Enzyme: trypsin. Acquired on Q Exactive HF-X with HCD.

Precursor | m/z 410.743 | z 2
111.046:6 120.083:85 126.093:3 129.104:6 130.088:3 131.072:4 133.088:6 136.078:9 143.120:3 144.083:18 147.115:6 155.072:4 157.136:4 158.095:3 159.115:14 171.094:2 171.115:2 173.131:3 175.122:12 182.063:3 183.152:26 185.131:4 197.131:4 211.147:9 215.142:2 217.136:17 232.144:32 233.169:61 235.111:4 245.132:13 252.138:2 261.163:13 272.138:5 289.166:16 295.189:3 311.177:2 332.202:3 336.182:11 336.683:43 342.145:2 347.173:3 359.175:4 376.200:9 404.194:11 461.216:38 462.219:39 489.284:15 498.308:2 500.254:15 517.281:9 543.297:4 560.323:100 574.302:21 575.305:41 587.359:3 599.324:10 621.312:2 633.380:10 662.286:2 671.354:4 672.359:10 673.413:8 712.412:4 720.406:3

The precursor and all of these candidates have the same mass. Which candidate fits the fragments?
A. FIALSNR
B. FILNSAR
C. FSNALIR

Candidate A: FIALSNR.

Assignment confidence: firm
Peak labels:
175.122,y1
289.166,y2
376.200,y3
489.284,y4
560.323,y5
673.413,y6
261.163,b2
332.202,b3
158.095,y1-NH3
272.138,y2-NH3
359.175,y3-NH3
543.297,y5-NH3
233.169,a2
120.083,F immonium